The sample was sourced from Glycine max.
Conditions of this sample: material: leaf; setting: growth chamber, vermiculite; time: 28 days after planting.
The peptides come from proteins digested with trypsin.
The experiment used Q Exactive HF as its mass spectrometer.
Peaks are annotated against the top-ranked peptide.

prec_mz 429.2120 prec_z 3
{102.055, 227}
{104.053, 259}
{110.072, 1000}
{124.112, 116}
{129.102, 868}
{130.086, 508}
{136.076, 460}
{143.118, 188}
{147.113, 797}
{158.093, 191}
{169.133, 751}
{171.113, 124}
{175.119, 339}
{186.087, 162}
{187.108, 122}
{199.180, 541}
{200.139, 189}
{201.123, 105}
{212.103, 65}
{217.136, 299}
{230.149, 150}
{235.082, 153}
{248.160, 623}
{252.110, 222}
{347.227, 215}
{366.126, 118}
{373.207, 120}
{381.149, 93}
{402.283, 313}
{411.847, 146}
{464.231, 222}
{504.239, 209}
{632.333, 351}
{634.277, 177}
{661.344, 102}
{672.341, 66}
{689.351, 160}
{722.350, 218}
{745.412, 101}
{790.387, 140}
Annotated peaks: {"147.113": "y1", "248.160": "y2", "347.227": "y3", "661.344": "y6", "790.387": "y7", "464.231": "y8^2", "129.102": "y1-18", "130.086": "y1-17", "230.149": "y2-18", "217.136": "a2", "381.149": "int(NHE)", "102.055": "imm E", "104.053": "imm M", "110.072": "imm H"}
Assignment: LMNHENAEVTK (99%)
PTMs: none | Molecular formula: C53H88N16O19S | Backbone bonds with an ion: 6 of 10 | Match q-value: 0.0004 | Protein: V-type proton ATPase subunit H (GLYMA_16G142600, A0A0R0G0K3) | Position in protein: 417-427 | Measured neutral mass: 1284.614 Da